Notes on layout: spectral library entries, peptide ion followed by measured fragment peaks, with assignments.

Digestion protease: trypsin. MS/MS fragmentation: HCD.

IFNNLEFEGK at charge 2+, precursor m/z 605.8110
129.066  14 | 129.103  89 y1-H2O | 130.066  27 |
130.087  28 y1-NH3 | 130.712  11 | 131.118  18 |
136.076  71 | 143.794  9 | 143.872  10 |
147.113  55 y1 | 155.119  13 | 159.093  54 |
170.061  10 | 171.114  9 | 173.129  26 |
183.114  13 | 196.144  12 | 197.130  13 |
199.181  20 | 200.140  27 | 201.124  30 |
204.134  43 y2 | 215.139  16 | 223.159  9 |
228.136  16 | 229.092  19 | 233.165  100 a2 |
242.151  28 | 243.135  13 | 251.151  11 |
260.197  14 | 261.159  28 b2 | 262.120  24 |
270.183  18 | 325.148  12 | 333.185  16 y3 |
334.196  29 | 342.178  12 int(NNL) | 364.151  11 |
369.192  16 | 391.177  12 | 405.235  15 |
471.228  15 b4-H2O | 480.249  35 y4 | 609.292  28 y5 |
665.934  12 | 722.367  19 y6 | 730.307  11 |
737.354  11 | 755.384  27 | 756.374  14 |
836.423  20 y7 | 927.428  19 | 928.199  11 |
933.455  13 y8-NH3 | 950.468  81 y8 | 961.453  13 |
983.467  15 | 984.467  22 | 1028.488  14 |
1029.484  21 | 1080.513  14 y9-NH3 | 1097.532  44 y9 |
1189.534  12
Est. probability: 99%

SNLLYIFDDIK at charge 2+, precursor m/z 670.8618
147.113  31 y1 | 159.093  16 | 183.149  11 |
185.056  15 b2-NH3 | 199.182  67 int(LL-CO) | 200.141  12 |
202.083  100 b2 | 204.134  13 | 227.176  16 int(LL) |
249.159  12 | 260.198  13 y2 | 276.066  22 |
315.167  44 b3 | 377.113  16 | 378.131  20 int(FDD) |
623.302  20 | 637.319  26 y5 | 680.340  23 |
699.902  12 | 704.817  14 | 727.362  24 |
750.406  19 y6 | 890.420  16 | 913.467  32 y7 |
945.449  21 | 1131.511  13
Est. probability: 99%